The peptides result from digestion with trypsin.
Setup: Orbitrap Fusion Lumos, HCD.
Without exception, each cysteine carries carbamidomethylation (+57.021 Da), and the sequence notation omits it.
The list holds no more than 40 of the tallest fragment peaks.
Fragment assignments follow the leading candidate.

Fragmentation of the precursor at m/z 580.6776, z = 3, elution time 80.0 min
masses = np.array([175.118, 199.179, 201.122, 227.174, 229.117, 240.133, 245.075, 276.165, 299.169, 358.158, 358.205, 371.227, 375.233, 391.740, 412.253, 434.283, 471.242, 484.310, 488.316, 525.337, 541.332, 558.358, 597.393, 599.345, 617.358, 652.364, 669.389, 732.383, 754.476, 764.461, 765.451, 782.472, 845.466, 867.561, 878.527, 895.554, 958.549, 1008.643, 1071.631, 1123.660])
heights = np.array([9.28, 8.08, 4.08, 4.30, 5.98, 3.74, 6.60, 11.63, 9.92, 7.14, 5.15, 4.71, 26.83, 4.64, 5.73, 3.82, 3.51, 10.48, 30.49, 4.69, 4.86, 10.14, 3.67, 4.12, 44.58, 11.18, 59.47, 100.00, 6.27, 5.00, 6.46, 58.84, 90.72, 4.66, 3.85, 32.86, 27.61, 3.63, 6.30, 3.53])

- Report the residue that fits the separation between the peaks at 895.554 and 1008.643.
  Gap of 113.089 observed, consistent with residue mass 113.084 for leucine or isoleucine (L/I).

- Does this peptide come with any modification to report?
  No, there is none to report.

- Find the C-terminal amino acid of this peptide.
  Arginine, R.

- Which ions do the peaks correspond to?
  175.118 is y1; 276.165 is y2; 375.233 is y3; 488.316 is y4; 617.358 is y5; 732.383 is y6; 845.466 is y7; 958.549 is y8; 1071.631 is y9; 371.227 is b3; 484.310 is b4; 541.332 is b5; 669.389 is b6; 782.472 is b7; 391.740 is b7++; 895.554 is b8; 1008.643 is b9; 1123.660 is b10; 358.205 is y3-NH3; 599.345 is y5-H2O; 240.133 is b2-H2O; 652.364 is b6-NH3; 764.461 is b7-H2O; 765.451 is b7-NH3; 878.527 is b8-NH3; 754.476 is a7; 867.561 is a8; 199.179 is int. LL-CO; 201.122 is int. VT; 227.174 is int. LL; 229.117 is int. LD; 245.075 is int. DE; 299.169 is int. LGQ; 358.158 is int. LDE; 412.253 is int. LLGQ; 471.242 is int. LLDE

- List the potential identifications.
  KELLGQLLLDEIVTR
Confidence in the match: 99%

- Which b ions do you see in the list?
  b3, b4, b5, b6, b7, b8, b9 and b10.

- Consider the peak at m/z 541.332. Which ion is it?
  The peak at m/z 541.332 is b5: the first 5 residues (KELLG), charge 1+.

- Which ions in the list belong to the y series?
  y1, y2, y3, y4, y5, y6, y7, y8 and y9.